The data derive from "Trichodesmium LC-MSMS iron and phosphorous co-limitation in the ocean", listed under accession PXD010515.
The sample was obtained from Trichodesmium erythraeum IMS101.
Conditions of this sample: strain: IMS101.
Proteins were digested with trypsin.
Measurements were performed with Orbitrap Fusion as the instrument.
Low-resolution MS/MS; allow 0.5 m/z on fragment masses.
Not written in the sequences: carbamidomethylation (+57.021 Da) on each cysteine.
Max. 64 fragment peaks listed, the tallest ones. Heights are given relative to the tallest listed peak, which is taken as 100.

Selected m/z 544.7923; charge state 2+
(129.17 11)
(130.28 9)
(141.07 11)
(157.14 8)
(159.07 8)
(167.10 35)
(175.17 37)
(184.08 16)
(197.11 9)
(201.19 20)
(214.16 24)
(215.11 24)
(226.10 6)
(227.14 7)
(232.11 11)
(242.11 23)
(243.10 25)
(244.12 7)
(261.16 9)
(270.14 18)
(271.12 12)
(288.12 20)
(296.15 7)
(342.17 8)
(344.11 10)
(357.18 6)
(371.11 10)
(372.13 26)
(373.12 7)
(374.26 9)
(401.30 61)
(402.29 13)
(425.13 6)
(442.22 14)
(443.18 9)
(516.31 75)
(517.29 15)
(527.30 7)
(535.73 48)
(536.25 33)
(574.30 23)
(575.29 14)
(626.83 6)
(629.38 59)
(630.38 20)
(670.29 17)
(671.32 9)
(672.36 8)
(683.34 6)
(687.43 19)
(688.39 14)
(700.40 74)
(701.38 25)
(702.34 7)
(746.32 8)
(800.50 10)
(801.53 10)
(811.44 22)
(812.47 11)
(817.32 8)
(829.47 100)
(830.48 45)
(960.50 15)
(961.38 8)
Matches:
- QMEALDLLR, probability 99%
Modifications: none | Formula: C46H81N13O15S | Calculated mass: 1087.5696 Da | Explained intensity: 65% | Bonds covered: 8 of 8 | Observed mass: 1087.570 Da | Stretches of unproven order: none
Assignments:
m/z 157.14: y1-18
m/z 175.17: y1
m/z 232.11: a2
m/z 242.11: b2-18
m/z 243.10: b2-17
m/z 270.14: y2-18
m/z 288.12: y2
m/z 371.11: b3-18
m/z 372.13: b3-17
m/z 373.12: b3-17 13C
m/z 401.30: y3
m/z 402.29: y3 13C
m/z 442.22: b4-18
m/z 516.31: y4
m/z 517.29: y4 13C
m/z 535.73: parent-18^2+
m/z 629.38: y5
m/z 630.38: y5 13C
m/z 670.29: b6-18
m/z 671.32: b6-18 13C
m/z 683.34: y6-17
m/z 700.40: y6
m/z 701.38: y6 13C
m/z 811.44: y7-18
m/z 829.47: y7
m/z 830.48: y7 13C
m/z 960.50: y8
m/z 961.38: y8 13C